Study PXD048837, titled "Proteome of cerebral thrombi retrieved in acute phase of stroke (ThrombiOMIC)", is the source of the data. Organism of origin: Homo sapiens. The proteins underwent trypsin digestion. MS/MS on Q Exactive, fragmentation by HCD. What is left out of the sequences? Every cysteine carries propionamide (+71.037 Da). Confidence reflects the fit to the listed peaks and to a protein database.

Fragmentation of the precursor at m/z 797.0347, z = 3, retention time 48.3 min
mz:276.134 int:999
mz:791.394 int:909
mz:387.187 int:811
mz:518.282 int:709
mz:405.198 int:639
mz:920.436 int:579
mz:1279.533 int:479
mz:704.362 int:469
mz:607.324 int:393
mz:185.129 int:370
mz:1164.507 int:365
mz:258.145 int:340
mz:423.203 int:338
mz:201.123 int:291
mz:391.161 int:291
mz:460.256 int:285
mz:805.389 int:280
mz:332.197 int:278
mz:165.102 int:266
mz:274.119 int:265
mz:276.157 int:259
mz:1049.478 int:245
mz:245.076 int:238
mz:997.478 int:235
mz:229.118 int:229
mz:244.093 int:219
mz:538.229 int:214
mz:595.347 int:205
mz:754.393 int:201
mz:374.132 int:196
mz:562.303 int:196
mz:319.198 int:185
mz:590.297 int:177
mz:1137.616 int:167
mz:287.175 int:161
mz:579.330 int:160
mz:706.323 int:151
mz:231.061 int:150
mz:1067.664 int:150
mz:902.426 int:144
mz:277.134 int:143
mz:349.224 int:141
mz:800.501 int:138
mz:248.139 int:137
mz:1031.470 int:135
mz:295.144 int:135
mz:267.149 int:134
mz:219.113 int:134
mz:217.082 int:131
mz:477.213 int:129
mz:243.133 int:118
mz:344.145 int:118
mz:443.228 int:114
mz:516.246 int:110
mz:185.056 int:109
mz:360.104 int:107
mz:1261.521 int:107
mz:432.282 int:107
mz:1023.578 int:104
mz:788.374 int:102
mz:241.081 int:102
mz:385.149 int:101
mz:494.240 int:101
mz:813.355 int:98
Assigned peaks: 276.157 = y2+ | 405.198 = y3+ | 518.282 = y4+ | 704.362 = y5+ | 791.394 = y6+ | 920.436 = y7+ | 1049.478 = y8+ | 1164.507 = y9+ | 1279.533 = y10+ | 185.129 = b2+ | 332.197 = b3+ | 460.256 = b4+ | 607.324 = b5+ | 754.393 = b6+ | 997.478 = b8+ | 258.145 = y2-H2O+ | 387.187 = y3-H2O+ | 902.426 = y7-H2O+ | 1031.470 = y8-H2O+ | 1261.521 = y10-H2O+ | 443.228 = b4-NH3+ | 590.297 = b5-NH3+ | 579.330 = a5+ | 201.123 = DL-CO internal | 217.082 = ES internal | 229.118 = DL internal | 231.061 = DD internal | 243.133 = IE internal | 244.093 = QD internal | 245.076 = DE internal | 248.139 = FQ-CO internal | 267.149 = FF-CO internal | 274.119 = SW internal | 276.134 = FQ internal | 295.144 = FF internal | 344.145 = DLD internal | 360.104 = DDE internal | 391.161 = FQD internal | 423.203 = FQF internal | 516.246 = ESWI internal | 538.229 = FFQD internal
Peptide call: ALFQFFQDLDDEESWIEEK
Estimated probability: 99%
Calculated monoisotopic mass: 2388.0798 Da
Error: +1.0 ppm
Intensity explained: 78%
Bonds covered: 15 of 18
Source protein: Spectrin alpha chain, erythrocytic 1 (SPTA1, P02549)
Cleavage: one end was not made by the enzyme
Residues the ladder does not order: A1-L2, Q7-D8, E18-K19